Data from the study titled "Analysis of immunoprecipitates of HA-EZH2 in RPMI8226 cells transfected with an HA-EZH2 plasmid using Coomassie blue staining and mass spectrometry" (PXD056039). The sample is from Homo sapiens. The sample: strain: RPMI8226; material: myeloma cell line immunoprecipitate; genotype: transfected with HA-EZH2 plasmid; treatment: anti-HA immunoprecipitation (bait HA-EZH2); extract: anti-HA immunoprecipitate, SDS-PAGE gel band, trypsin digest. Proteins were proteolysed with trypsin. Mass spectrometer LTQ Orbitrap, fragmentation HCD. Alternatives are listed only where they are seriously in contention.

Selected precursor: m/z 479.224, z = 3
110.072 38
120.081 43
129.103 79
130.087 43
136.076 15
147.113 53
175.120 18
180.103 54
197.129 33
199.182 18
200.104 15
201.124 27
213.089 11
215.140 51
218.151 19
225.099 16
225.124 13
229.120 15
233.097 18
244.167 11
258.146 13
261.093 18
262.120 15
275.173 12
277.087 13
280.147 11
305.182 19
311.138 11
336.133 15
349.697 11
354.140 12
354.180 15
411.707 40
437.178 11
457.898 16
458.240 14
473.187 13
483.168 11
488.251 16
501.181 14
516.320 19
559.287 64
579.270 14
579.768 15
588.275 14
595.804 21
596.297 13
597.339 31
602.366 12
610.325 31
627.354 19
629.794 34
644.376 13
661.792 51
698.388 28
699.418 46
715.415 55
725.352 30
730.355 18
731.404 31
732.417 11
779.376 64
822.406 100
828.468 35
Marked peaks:
* 147.113 = y1
* 218.151 = y2
* 305.182 = y3
* 610.325 = y6
* 725.352 = y7
* 822.406 = y8
* 411.707 = y8++
* 588.275 = y11++
* 661.792 = y12++
* 129.103 = y1-H2O
* 130.087 = y1-NH3
* 201.124 = y2-NH3
* 579.270 = y11-H2O++
* 629.794 = y12-CH4SO++
* 197.129 = b2-CH4SO
* 501.181 = internal M(ox)ESH
* 110.072 = Imm-H
* 120.081 = Imm-F
* 579.768 = y11-H2O++ iso1
Candidate: IM(ox)ESHPN(deam)GTFSAK
How sure: 98%
Formula: C61H94N16O22S
Calculated monoisotopic mass: 1434.6449 Da
Share of listed intensity explained: 42%
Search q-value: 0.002
Residues whose order the peaks leave open: E3-H5, G8-F10